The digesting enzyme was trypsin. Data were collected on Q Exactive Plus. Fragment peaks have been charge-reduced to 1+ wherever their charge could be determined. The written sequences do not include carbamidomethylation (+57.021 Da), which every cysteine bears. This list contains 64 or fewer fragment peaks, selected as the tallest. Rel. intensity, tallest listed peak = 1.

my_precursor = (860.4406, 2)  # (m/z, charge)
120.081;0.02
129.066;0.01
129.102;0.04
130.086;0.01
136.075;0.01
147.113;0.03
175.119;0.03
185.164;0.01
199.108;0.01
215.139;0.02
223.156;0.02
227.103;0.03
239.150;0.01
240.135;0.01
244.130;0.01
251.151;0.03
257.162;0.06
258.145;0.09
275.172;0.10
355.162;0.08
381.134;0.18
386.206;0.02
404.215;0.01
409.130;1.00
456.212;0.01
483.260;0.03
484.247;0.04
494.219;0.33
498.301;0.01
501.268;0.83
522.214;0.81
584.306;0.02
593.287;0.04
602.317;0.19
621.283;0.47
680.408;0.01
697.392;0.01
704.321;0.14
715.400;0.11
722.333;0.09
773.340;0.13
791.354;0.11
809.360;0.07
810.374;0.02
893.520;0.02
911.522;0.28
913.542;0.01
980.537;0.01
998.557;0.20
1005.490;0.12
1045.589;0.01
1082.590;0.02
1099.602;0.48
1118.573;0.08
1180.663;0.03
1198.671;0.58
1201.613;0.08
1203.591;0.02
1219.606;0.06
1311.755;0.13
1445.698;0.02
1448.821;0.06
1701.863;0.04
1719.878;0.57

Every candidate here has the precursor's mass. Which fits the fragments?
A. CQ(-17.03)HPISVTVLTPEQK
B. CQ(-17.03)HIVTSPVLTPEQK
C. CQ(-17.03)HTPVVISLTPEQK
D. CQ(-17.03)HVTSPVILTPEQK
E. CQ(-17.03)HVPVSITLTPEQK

B, that is, CQ(-17.03)HIVTSPVLTPEQK.

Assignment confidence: highly likely
Peak assignments: y1-H2O+ 129.102 | y1-NH3+ 130.086 | y1+ 147.113 | int TP 199.108 | int LT 215.139 | int HI-CO 223.156 | int PE 227.103 | int HI 251.151 | y2-H2O+ 257.162 | y2-NH3+ 258.145 | y2+ 275.172 | int PEQ 355.162 | a3+ 381.134 | y3-H2O+ 386.206 | y3+ 404.215 | b3+ 409.130 | int TPEQ 456.212 | y4-H2O+ 483.260 | a4+ 494.219 | y4+ 501.268 | b4+ 522.214 | y5-H2O+ 584.306 | a5+ 593.287 | y5+ 602.317 | b5+ 621.283 | y6-H2O+ 697.392 | b6-H2O+ 704.321 | y6+ 715.400 | b6+ 722.333 | b7-H2O+ 791.354 | b7+ 809.360 | y8-H2O+ 893.520 | y8+ 911.522 | y9-H2O+ 980.537 | y9+ 998.557 | b9+ 1005.490 | y10+ 1099.602 | b10+ 1118.573 | y11-H2O+ 1180.663 | y11+ 1198.671 | b11-H2O+ 1201.613 | y12+ 1311.755 | y13+ 1448.821 | prec+ 1719.878